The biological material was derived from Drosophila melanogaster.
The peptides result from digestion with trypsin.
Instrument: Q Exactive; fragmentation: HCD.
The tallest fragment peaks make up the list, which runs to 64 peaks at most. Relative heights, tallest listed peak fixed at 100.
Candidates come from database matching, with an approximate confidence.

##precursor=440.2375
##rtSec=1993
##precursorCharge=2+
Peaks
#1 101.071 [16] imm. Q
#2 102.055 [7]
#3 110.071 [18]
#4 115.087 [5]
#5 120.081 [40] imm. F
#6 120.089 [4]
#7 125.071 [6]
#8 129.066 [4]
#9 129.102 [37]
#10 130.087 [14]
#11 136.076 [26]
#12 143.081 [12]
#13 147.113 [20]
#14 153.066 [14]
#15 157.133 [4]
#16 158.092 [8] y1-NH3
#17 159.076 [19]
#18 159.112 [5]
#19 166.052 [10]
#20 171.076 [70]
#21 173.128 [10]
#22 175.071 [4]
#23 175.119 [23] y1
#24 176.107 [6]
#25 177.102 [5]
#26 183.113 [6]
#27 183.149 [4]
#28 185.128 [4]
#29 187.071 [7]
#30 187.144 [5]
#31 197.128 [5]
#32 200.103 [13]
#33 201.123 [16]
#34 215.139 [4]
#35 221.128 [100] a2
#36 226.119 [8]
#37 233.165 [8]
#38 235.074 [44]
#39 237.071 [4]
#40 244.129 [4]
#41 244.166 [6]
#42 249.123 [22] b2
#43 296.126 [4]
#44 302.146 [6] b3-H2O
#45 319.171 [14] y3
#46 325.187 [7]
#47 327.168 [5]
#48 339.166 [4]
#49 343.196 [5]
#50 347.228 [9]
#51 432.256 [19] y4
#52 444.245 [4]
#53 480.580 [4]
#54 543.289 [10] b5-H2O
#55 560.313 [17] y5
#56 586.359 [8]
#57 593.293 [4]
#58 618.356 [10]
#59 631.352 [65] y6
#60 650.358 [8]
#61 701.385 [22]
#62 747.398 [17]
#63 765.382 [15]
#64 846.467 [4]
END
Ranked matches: {"TFAQISGR": 0.99}
Modifications: none | Molecular formula: C38H62N12O12 | Precursor error: -0.6 ppm | Share of listed intensity explained: 37% | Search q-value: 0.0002 | Observed mass: 878.460 Da | Residues whose order the peaks leave open: T1-F2, S6-G7